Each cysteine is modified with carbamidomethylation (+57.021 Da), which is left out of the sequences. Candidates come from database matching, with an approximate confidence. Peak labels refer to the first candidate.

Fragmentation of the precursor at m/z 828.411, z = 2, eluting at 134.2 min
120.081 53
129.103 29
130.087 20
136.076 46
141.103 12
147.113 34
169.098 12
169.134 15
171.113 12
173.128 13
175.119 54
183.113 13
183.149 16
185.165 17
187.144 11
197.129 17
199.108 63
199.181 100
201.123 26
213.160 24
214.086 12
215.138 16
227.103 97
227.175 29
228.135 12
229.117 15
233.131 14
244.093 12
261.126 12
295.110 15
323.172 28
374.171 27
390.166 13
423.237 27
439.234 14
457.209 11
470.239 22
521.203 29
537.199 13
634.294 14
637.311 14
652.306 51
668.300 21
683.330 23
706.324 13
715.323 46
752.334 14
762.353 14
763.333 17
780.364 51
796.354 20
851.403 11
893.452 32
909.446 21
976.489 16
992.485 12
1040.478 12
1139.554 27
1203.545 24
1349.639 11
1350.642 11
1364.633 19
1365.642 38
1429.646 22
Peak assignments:
* 175.119 = y1
* 423.237 = y3
* 652.306 = y6
* 780.364 = y7
* 893.452 = y8
* 1203.545 = y10
* 1429.646 = y12
* 715.323 = y12++
* 227.175 = b2
* 634.294 = y6-H2O
* 762.353 = y7-H2O
* 763.333 = y7-NH3
* 706.324 = y12-H2O++
* 199.181 = a2
* 374.171 = int PEF
* 537.199 = int PEFM(+31.99)
* 120.081 = imm F
First choice: IIPEFM(+31.99)IQGGDFTR (prob. 0.90)
Modifications: dioxidation on M6
Theoretical neutral mass: 1654.8025 Da
Intensity explained: 38%
Bond coverage: 7 of 13

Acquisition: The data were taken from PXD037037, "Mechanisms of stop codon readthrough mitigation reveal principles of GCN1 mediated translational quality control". Organisms in this study: Caenorhabditis elegans and Homo sapiens. Digest: trypsin. Measured on Q Exactive HF (HCD).